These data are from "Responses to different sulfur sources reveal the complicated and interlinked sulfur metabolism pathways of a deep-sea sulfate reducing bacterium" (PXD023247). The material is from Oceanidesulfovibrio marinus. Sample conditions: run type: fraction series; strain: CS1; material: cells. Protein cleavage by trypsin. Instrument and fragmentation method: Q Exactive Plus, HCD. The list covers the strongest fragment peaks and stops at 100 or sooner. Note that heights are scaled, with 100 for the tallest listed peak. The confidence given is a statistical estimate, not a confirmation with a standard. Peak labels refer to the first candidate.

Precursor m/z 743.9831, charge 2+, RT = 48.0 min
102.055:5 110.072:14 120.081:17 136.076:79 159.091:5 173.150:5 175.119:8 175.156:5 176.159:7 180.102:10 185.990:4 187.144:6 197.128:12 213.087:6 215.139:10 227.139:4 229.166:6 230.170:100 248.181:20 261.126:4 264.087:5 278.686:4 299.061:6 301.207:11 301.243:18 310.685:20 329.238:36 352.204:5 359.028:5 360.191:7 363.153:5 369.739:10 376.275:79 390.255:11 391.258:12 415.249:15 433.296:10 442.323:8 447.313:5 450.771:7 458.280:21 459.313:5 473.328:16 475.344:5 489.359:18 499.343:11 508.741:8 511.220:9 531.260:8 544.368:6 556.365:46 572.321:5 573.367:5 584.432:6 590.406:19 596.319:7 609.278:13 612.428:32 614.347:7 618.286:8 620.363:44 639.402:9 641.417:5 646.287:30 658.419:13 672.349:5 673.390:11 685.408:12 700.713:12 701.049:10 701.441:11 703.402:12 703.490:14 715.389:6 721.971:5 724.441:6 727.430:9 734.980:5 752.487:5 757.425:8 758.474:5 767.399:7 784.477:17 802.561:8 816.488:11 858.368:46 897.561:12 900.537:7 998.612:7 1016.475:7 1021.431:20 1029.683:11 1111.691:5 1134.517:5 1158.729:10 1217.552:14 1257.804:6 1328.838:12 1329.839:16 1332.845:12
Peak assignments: 376.28 -> y1 +K[+229.1629]; 489.36 -> y2 +L; 590.41 -> y3 +T; 703.49 -> y4 +I; 802.56 -> y5 +V; 1029.68 -> y8 +GGL; 1158.73 -> y9 +E; 329.24 -> b1 +[+229.1629]-V; 458.28 -> b2 +E; 572.32 -> b4 +GG; 685.41 -> b5 +L; 784.48 -> b6 +V; 897.56 -> b7 +I; 998.61 -> b8 +T; 1111.69 -> b9 +L; 301.24 -> a1; 734.98 -> prec-H2O²⁺; 102.06 -> immonium E; 230.17 -> cleaved tag
Sequence: [+229.1629]-VEGGLVITLK[+229.1629]
Assignment confidence: near certain, 99%
Molecular formula: C63[13C]8H125N13[15N]2O18
Theoretical neutral mass: 1485.9536 Da
Precursor mass error: -1.3 ppm
Bonds covered: 8 of 9
Order not shown by the fragments: none